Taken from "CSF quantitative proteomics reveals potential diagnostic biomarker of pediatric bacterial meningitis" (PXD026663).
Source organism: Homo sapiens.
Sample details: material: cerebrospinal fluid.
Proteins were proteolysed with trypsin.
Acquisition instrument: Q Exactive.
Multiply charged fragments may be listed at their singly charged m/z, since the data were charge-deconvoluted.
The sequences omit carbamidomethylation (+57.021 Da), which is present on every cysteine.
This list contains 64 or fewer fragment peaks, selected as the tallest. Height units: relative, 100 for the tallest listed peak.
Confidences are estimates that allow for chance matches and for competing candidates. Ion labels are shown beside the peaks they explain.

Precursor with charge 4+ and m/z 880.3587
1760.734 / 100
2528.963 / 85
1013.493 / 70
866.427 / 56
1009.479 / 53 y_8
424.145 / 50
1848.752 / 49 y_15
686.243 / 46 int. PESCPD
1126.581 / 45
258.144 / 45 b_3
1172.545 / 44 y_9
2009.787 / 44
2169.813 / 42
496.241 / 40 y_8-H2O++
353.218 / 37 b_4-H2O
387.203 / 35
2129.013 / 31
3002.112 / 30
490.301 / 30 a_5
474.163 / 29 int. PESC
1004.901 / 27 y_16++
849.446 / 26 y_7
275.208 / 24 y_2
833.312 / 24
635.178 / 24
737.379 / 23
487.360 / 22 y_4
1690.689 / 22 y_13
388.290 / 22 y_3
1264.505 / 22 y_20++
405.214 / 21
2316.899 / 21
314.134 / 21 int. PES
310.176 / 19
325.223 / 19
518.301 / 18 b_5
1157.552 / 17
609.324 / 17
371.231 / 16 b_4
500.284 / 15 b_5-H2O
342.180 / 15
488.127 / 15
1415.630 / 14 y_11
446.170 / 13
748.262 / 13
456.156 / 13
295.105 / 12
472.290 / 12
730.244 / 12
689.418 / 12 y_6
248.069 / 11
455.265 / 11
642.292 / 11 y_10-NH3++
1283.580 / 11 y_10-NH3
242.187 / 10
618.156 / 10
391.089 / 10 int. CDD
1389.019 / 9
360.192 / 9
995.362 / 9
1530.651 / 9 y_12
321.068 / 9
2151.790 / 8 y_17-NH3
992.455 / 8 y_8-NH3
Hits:
- GLSLFPESCPDFCCGTCDDQYCCSDVLKK (prob. 0.99)
PTMs: only the fixed ones | Elemental formula: C145H220N38O52S6 | Monoisotopic mass: 3517.4063 Da | Intensity explained: 42% | Bond coverage: 16 of 28 | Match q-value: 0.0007 | From protein: Protein shisa-5 (SHISA5, Q8N114) | Organism: Homo sapiens | Observed mass: 3517.406 Da | Stretches of unproven order: G1-S3, P6-C9, P10-C13, G15-T16, D19-Q20, S24-D25